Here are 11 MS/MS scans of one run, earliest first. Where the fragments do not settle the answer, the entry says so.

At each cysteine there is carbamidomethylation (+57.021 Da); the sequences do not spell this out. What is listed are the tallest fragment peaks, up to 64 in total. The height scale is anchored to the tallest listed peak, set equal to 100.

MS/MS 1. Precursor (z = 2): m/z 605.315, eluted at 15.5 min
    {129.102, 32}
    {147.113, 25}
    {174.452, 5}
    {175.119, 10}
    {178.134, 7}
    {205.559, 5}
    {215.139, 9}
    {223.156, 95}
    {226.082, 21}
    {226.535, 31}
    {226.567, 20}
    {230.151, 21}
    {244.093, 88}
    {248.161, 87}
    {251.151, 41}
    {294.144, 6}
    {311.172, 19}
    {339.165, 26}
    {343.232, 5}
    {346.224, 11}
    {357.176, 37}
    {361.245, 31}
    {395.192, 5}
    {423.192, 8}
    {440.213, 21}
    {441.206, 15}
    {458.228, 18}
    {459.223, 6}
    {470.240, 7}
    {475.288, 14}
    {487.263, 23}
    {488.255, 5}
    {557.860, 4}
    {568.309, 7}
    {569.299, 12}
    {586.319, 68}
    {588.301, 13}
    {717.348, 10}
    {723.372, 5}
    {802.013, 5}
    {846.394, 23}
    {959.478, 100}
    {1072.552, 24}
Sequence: HIIETEPAGSR
Reliability: confident
Alternatives: -
Peak annotations: 175.119 is y1+, 223.156 is a2+, 251.151 is b2+, 346.224 is b3-H2O+, 470.240 is y5-NH3+, 487.263 is y5+, 717.348 is y7+, 723.372 is b6+, 846.394 is y8+, 959.478 is y9+, 1072.552 is y10+

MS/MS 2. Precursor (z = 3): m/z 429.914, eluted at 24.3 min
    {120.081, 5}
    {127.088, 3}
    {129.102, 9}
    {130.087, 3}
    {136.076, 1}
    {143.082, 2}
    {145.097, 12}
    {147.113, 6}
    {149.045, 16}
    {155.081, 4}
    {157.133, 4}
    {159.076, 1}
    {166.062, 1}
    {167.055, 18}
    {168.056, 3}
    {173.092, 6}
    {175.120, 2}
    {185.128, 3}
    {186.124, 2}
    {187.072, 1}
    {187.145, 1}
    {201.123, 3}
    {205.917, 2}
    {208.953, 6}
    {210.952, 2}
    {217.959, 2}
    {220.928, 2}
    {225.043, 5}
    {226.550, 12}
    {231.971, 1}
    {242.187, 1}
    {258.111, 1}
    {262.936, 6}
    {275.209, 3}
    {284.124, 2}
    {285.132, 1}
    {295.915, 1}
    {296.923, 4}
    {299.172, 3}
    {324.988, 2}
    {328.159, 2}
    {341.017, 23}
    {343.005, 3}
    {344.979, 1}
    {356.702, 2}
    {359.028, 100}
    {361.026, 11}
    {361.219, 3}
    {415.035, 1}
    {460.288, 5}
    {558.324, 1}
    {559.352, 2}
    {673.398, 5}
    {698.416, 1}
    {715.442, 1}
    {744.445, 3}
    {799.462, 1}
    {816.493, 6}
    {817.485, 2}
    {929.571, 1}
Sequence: TAADITNNVIKK
Reliability: fairly confident
Alternatives: -
Peak annotations: 129.102 is y1-H2O+, 130.087 is y1-NH3+, 145.097 is a2+, 147.113 is y1+, 155.081 is b2-H2O+, 173.092 is b2+, 275.209 is y2+, 558.324 is y10++, 698.416 is y6-NH3+, 715.442 is y6+, 799.462 is y7-NH3+, 816.493 is y7+, 929.571 is y8+
Probably mixed in: LANVVVSR (2+), giving 175.120 is y1+, 185.128 is b2+, 299.172 is b3+, 361.219 is y3+, 460.288 is y4+, 559.352 is y5+, 673.398 is y6+

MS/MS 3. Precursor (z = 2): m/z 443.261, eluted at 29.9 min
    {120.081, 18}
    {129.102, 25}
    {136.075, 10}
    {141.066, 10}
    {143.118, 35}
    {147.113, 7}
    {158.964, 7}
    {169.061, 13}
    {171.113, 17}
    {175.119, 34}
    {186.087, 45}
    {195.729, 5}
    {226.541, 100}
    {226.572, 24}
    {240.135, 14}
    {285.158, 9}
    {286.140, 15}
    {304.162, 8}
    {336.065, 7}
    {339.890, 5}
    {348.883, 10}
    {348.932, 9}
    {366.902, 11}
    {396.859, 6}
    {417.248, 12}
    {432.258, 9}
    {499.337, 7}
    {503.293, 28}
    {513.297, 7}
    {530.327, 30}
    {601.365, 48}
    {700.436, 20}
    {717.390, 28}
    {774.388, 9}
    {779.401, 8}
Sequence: ANVALIER
Reliability: confident
Alternatives: -
Peak annotations: 169.061 is b2-NH3+, 175.119 is y1+, 186.087 is b2+, 285.158 is b3+, 304.162 is y2+, 417.248 is y3+, 513.297 is y4-NH3+, 530.327 is y4+, 601.365 is y5+, 700.436 is y6+
Probably mixed in: GLDVAGTVR (2+), giving 171.113 is b2+, 286.140 is b3+, 432.258 is y4+, 503.293 is y5+, 717.390 is y7+

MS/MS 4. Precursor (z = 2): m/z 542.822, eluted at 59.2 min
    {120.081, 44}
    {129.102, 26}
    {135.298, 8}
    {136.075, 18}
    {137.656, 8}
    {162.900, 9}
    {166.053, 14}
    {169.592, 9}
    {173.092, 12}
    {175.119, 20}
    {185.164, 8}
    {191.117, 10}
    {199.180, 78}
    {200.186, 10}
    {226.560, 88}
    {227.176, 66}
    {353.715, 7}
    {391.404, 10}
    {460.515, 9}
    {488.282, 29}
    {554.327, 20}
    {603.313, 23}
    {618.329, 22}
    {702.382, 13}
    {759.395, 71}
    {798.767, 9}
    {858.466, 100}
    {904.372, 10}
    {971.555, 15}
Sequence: ILVGVDLAER
Reliability: confident
Alternatives: -
Peak annotations: 175.119 is y1+, 199.180 is a2+, 200.186 is a2+ 13C, 227.176 is b2+, 488.282 is y4+, 603.313 is y5+, 702.382 is y6+, 759.395 is y7+, 858.466 is y8+, 971.555 is y9+

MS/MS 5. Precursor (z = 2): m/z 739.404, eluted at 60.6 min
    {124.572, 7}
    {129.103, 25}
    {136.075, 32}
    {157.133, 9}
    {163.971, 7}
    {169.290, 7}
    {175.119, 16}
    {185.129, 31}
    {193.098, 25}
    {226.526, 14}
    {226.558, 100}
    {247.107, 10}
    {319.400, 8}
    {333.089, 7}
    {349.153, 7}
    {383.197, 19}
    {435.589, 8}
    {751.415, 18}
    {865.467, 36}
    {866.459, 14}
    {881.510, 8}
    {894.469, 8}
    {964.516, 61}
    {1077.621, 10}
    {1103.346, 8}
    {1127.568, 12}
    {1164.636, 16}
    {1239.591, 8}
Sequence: LAESIVNSVQYVR
Reliability: confident
Alternatives: -
Peak annotations: 136.075 is Imm-Y, 157.133 is a2+, 175.119 is y1+, 185.129 is b2+, 383.197 is b4-H2O+, 751.415 is y6+, 865.467 is y7+, 964.516 is y8+, 1077.621 is y9+, 1164.636 is y10+

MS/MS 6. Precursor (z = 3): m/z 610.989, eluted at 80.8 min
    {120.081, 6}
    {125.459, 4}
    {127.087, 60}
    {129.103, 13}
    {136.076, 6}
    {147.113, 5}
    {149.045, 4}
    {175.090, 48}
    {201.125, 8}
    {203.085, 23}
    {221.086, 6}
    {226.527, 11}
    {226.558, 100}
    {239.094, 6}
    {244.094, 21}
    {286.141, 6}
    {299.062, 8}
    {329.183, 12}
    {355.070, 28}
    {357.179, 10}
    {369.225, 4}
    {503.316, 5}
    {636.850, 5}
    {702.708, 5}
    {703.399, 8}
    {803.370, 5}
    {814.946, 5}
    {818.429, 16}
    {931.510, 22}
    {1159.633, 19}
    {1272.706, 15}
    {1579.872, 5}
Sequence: AMAGDIIDILDAEKVEK
Reliability: confident
Alternatives: -
Peak annotations: 129.103 is y1-H2O+, 147.113 is y1+, 175.090 is a2+, 203.085 is b2+, 244.094 is internal AGD, 286.141 is internal GDI, 329.183 is internal AEK, 357.179 is internal AGDI, 503.316 is y4+, 636.850 is y11++, 703.399 is y6+, 814.946 is y15++, 818.429 is y7+, 931.510 is y8+, 1159.633 is y10+, 1272.706 is y11+

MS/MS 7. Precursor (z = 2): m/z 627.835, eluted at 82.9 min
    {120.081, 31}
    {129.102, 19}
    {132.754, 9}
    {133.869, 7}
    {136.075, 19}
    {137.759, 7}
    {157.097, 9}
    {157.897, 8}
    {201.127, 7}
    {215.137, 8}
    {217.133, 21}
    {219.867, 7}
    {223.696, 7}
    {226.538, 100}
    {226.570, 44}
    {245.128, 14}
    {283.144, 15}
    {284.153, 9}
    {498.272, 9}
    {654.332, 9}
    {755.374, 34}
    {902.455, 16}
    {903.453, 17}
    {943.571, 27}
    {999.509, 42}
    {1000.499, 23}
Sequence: VGVPFTFAFNR
Reliability: confident
Alternatives: -
Peak annotations: 120.081 is Imm-F, 129.102 is a2+, 157.097 is b2+, 654.332 is y5+, 755.374 is y6+, 902.455 is y7+, 903.453 is y7+ 13C, 999.509 is y8+

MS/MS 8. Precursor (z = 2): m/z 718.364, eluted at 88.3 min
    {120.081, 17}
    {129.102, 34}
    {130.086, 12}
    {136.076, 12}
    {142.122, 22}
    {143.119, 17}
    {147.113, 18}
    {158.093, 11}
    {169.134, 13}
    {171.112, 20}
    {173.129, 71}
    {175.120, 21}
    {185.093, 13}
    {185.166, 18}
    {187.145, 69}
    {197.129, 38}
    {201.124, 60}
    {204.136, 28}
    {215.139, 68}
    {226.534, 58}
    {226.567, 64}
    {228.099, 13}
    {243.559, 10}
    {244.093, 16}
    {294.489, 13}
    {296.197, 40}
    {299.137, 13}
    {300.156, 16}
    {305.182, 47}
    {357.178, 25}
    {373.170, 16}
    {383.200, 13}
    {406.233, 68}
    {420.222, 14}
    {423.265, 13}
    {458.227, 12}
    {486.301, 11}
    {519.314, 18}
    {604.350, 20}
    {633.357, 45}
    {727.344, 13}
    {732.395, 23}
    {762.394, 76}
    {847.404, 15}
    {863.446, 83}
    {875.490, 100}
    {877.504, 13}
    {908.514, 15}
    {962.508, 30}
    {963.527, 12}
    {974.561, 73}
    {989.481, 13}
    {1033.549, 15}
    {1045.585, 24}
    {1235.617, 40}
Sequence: SLSDAVMQALSSAR
Reliability: confident
Alternatives: -
Peak annotations: 158.093 is y1-NH3+, 173.129 is a2+, 175.120 is y1+, 201.124 is b2+, 373.170 is internal SDAV, 420.222 is y4+, 604.350 is y6+, 732.395 is y7+, 863.446 is y8+, 962.508 is y9+, 1033.549 is y10+, 1235.617 is y12+
Probably mixed in: LTVTASSTTSGTAVIENLTTGK (3+), giving 147.113 is y1+, 204.136 is y2+, 215.139 is b2+, 305.182 is y3+, 406.233 is y4+, 519.314 is y5+, 633.357 is y6+, 875.490 is y8+, 974.561 is y9+

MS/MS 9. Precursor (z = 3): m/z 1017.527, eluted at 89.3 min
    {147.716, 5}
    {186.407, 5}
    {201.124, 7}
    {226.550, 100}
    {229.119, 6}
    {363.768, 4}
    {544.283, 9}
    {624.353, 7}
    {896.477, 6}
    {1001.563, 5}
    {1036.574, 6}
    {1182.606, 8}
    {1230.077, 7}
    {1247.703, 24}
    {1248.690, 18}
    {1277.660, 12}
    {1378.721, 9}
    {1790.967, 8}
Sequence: DITSGNVYEAPLPIGFEPPPGFSRPAPPK
Reliability: tentative
Alternatives: -
Peak annotations: 201.124 is a2+, 229.119 is b2+, 544.283 is internal PIGFE, 624.353 is y12++, 1036.574 is y20++, 1247.703 is y12+, 1790.967 is y17+

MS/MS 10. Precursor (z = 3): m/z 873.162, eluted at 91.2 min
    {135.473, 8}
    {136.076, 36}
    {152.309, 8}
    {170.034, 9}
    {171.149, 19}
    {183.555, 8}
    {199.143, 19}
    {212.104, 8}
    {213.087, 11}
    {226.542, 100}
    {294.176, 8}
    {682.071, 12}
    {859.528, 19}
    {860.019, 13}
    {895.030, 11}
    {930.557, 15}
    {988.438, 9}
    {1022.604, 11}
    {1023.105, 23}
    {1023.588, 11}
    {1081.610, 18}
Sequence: VVYPDPSAAPTLLLVGHSLGGSVIVR
Reliability: tentative
Alternatives: -
Peak annotations: 136.076 is Imm-Y, 171.149 is a2+, 199.143 is b2+, 859.528 is y17++, 895.030 is y18++, 930.557 is y19++, 1022.604 is y21++, 1023.105 is y21++ 13C, 1081.610 is y11+

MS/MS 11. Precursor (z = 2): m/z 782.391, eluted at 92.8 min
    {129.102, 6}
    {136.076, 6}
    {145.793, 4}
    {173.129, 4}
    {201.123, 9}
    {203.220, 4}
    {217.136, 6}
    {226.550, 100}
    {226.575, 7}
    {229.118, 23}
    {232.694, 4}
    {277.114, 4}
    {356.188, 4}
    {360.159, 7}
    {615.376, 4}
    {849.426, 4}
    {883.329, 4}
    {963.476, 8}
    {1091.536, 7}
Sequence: VEMIQNLEDMLTK
Reliability: fairly confident
Alternatives: -
Peak annotations: 129.102 is y1-H2O+, 201.123 is a2+, 229.118 is b2+, 360.159 is b3+, 849.426 is y7+, 963.476 is y8+, 1091.536 is y9+

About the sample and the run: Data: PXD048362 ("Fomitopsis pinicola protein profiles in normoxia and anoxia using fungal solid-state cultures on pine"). In terms of species, the sample is from Fomitopsis pinicola. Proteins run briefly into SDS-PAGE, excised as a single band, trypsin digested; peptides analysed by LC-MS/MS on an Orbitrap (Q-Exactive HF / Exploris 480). Cleaved with trypsin. MS used: Orbitrap Exploris 480.